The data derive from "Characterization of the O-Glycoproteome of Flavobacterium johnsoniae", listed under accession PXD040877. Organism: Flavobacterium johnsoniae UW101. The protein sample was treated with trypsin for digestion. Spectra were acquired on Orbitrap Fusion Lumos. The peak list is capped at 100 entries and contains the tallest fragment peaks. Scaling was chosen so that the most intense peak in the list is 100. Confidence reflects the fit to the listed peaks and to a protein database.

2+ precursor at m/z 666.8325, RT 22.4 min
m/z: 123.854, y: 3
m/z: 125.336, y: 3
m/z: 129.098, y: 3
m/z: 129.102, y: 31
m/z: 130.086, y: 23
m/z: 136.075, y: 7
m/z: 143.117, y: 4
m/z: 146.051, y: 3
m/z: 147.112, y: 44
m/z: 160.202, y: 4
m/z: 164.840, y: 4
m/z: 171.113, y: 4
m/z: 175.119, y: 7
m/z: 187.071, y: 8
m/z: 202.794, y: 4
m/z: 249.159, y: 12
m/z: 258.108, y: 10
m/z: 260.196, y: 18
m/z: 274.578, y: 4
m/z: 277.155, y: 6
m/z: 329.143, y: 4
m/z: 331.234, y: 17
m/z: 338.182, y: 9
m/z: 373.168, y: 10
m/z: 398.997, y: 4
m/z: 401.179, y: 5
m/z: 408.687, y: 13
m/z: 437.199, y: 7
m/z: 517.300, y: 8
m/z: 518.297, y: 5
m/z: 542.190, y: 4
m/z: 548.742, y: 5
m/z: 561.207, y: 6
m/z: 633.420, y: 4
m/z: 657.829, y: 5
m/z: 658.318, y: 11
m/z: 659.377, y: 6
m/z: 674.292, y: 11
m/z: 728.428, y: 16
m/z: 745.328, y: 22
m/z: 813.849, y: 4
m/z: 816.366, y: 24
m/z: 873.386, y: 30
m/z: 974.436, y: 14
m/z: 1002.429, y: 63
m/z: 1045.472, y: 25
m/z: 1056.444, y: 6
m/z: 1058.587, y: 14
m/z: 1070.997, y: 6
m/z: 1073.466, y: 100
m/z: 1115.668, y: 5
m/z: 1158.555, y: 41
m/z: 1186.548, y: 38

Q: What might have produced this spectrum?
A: RDEC(+57.02)IAAGEAIK
Confidence: confident
Not ruled out: none

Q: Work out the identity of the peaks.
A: 147.11 y1; 260.20 y2; 331.23 y3; 517.30 y5; 659.38 y7; 401.18 b3; 561.21 b4; 674.29 b5; 745.33 b6; 373.17 b6^2+; 816.37 b7; 408.69 b7^2+; 873.39 b8; 437.20 b8^2+; 1002.43 b9; 1073.47 b10; 1186.55 b11; 129.10 y1-18; 130.09 y1-17; 1158.56 y11-18; 1056.44 b10-17; 974.44 a9; 1045.47 a10; 657.83 p-18^2+; 658.32 p-17^2+; 187.07 int. GE; 258.11 int. AGE; 329.14 int. AAGE